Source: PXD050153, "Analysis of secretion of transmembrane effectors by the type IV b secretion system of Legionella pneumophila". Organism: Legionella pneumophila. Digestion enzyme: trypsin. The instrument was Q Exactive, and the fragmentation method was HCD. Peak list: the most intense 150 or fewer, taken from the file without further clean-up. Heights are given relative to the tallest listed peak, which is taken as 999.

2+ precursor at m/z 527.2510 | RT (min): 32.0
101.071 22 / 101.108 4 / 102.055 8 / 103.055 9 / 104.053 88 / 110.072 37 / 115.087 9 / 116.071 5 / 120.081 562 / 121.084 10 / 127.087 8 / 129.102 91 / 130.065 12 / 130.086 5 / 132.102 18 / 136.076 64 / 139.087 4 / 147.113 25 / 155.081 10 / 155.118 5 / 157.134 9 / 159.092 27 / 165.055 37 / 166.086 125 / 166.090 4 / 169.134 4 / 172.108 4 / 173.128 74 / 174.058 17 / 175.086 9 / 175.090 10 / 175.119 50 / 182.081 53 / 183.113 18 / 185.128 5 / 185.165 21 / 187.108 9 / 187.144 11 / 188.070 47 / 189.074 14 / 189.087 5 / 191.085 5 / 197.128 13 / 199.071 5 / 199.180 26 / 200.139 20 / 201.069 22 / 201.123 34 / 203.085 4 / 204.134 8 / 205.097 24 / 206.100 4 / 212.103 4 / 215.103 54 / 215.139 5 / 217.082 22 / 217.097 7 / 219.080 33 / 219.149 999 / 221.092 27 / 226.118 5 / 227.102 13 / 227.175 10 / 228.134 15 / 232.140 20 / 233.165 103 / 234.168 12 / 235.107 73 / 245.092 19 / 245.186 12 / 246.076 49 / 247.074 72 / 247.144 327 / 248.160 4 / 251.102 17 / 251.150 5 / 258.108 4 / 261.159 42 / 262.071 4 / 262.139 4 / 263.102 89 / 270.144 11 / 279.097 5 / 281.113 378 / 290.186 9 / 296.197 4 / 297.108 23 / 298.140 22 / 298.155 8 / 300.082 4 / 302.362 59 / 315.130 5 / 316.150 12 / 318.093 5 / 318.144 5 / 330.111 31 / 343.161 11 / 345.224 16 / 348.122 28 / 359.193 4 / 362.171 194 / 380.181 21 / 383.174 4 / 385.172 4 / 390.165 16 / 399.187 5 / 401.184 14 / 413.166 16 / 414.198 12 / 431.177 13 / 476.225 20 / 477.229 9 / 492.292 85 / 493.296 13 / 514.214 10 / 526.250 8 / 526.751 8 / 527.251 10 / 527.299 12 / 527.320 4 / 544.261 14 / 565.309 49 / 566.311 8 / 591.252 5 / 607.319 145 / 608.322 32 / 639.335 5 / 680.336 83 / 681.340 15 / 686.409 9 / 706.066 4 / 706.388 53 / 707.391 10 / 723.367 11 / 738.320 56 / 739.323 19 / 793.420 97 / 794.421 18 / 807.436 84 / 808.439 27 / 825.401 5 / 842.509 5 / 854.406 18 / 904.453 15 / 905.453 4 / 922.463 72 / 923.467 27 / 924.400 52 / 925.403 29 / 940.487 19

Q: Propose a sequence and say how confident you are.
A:
- MDTVDFLGR - 90%

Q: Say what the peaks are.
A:
  104.053 imm M
  120.081 imm F
  121.084 imm F M+1
  175.119 y1
  219.080 a2
  232.140 y2
  247.074 b2
  298.140 int DTV-H2O
  316.150 int DTV
  330.111 b3-H2O
  345.224 y3
  348.122 b3
  362.171 int VDF
  431.177 int DTVD
  492.292 y4
  493.296 y4 M+1
  527.251 prec²⁺
  607.319 y5
  608.322 y5 M+1
  706.388 y6
  707.391 y6 M+1
  807.436 y7
  808.439 y7 M+1
  904.453 y8-H2O
  905.453 y8-H2O M+1
  922.463 y8
  923.467 y8 M+1

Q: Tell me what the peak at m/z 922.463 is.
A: The signal at m/z 922.463 is annotated y8: the last 8 residues (DTVDFLGR), charge 1+.